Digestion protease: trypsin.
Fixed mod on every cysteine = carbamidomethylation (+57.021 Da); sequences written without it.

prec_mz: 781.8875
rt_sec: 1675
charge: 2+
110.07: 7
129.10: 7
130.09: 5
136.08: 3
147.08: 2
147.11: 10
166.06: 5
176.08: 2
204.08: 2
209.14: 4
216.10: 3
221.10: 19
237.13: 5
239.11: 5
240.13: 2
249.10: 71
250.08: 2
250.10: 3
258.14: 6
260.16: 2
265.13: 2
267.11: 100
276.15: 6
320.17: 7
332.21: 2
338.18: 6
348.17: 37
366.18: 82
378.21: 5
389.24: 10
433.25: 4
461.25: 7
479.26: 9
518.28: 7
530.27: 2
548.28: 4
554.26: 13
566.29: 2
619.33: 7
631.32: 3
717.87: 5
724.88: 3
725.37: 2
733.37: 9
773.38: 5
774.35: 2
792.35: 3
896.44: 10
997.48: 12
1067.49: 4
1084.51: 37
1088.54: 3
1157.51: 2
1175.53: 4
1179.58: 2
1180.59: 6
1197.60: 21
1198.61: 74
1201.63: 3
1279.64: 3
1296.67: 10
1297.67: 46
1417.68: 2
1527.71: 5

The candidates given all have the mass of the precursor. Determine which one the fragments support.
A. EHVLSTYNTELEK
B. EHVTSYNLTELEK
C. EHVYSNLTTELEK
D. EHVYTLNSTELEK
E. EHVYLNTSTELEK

Candidate A, EHVLSTYNTELEK.

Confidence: 99%
Annotation: 267.11 -> b2, 366.18 -> b3, 249.10 -> b2-H2O, 348.17 -> b3-H2O, 1084.51 -> y9, 1197.60 -> y10, 997.48 -> y8, 1296.67 -> y11, 389.24 -> y3, 896.44 -> y7, 147.11 -> y1, 733.37 -> y6, 479.26 -> b4, 110.07 -> immonium H, 129.10 -> y1-H2O, 461.25 -> b4-H2O, 619.33 -> y5, 518.28 -> y4, 276.15 -> y2, 338.18 -> a3, 258.14 -> y2-H2O, 130.09 -> y1-NH3, 773.38 -> parent-NH3++, 237.13 -> int(HV), 239.11 -> a2, 548.28 -> b5-H2O, 209.14 -> int(HV-CO), 1067.49 -> y9-NH3, 1279.64 -> y11-NH3, 136.08 -> immonium Y, 216.10 -> int(NT), 566.29 -> b5, 1157.51 -> b10-NH3, 1179.58 -> y10-H2O